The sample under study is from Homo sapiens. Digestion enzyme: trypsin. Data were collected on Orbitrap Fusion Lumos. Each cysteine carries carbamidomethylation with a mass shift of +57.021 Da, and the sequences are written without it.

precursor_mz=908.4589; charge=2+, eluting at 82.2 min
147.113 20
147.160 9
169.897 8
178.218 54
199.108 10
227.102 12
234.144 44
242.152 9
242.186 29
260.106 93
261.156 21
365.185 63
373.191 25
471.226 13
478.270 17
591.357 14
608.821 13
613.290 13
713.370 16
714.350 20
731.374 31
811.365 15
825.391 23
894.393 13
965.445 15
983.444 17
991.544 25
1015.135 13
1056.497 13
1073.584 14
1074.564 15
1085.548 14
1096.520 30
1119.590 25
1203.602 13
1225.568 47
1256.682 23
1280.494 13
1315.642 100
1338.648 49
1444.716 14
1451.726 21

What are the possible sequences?
  TSLEEHQSALELIMSK (99%)

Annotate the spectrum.
mz,ion
147.113,y(1)
234.144,y(2)
365.185,y(3)
478.270,y(4)
591.357,y(5)
613.290,b(11)^2
894.393,b(8)-H2O
965.445,b(9)-H2O
983.444,b(9)
991.544,y(9)
1096.520,b(10)
1119.590,y(10)
1225.568,b(11)
1256.682,y(11)
1338.648,b(12)
1451.726,b(13)

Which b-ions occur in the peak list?
b9, b10, b11, b12 and b13.

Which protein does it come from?
FGFR1 oncogene partner 2 (FGFR1OP2, Q9NVK5), residues 88 to 103.

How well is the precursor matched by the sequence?
The error is -2.8 ppm, given a calculated m/z of 908.4615.